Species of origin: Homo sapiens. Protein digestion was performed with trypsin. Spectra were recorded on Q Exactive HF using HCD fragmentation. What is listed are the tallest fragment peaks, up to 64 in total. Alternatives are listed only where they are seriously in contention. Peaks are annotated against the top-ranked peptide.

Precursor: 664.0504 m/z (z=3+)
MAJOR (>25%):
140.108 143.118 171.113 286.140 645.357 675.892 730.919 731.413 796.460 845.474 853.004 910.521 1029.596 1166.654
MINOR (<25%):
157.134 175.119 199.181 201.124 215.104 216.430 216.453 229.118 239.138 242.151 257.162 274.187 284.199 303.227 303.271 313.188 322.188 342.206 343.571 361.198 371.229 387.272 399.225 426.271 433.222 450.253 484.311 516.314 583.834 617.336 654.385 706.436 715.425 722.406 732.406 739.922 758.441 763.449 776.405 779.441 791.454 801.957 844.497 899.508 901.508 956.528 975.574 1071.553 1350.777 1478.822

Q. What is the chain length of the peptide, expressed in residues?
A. It contains 16 residues.

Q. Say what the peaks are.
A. 143.118 [a(2)] | 171.113 [b(2)] | 175.119 [y(1)] | 201.124 [internal-SI] | 215.104 [internal-VD] | 229.118 [internal-DL] | 242.151 [internal-IQ] | 257.162 [y(2)-NH3] | 274.187 [y(2)] | 286.140 [b(3)] | 313.188 [internal-QK[Propionyl]] | 322.188 [internal-K[Propionyl]H] | 342.206 [internal-DLI] | 371.229 [a(4)] | 387.272 [y(3)] | 399.225 [b(4)] | 426.271 [internal-IQK[Propionyl]] | 516.314 [y(4)] | 583.834 [y(9)++] | 645.357 [y(5)] | 675.892 [y(10)++] | 730.919 [y(11)-H2O++] | 731.413 [y(11)-NH3++] | 739.922 [y(11)++] | 758.441 [y(6)] | 796.460 [y(12)++] | 844.497 [y(13)-NH3++] | 845.474 [y(7)] | 853.004 [y(13)++] | 899.508 [b(15)-H2O++] | 901.508 [y(14)-H2O++] | 910.521 [y(14)++] | 1029.596 [y(8)] | 1166.654 [y(9)] | 1350.777 [y(10)] | 1478.822 [y(11)]

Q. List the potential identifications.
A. AVDLIQK[Propionyl]HK[Propionyl]SIEEIVR - 90%

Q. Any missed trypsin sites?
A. No missed cleavages.